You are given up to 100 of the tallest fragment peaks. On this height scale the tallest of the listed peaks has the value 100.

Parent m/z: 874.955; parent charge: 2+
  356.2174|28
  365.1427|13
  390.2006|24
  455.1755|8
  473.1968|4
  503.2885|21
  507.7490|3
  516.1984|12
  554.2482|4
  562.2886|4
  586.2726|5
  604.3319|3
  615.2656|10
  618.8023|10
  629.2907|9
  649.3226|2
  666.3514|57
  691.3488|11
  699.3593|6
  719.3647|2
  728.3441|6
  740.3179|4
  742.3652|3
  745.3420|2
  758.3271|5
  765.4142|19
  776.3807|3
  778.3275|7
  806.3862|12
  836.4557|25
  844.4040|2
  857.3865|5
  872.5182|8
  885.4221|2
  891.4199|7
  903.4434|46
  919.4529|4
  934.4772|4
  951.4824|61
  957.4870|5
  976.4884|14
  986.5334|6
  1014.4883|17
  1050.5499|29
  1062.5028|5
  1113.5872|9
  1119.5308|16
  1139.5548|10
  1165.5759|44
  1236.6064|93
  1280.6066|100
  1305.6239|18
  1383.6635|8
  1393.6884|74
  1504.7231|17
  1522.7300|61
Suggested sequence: LLELDDVDAVYIDQK
ID confidence: firm, 99%
Alternatives: none found
PTMs: none | Bonds covered: 11 of 14 | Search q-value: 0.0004 | Residues the ladder does not order: D13-K15
Peak identities: y3 at 390.2006, y4 at 503.2885, y5 at 666.3514, y6 at 765.4142, y7 at 836.4557, y8 at 951.4824, y9 at 1050.5499, y10 at 1165.5759, y11 at 1280.6066, y12 at 1393.6884, y13 at 1522.7300, b3 at 356.2174, b6 at 699.3593, y5-NH3 at 649.3226, y13-H2O at 1504.7231
Probably co-isolated: SNYFPYGIDFGGPTGR/2 at m/z 874.41, with y8 at 806.3862, y10 at 976.4884, y11 at 1139.5548, y12 at 1236.6064

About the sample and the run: The sample derives from Arabidopsis thaliana. Protein digestion was performed with trypsin. These spectra were measured on Q Exactive.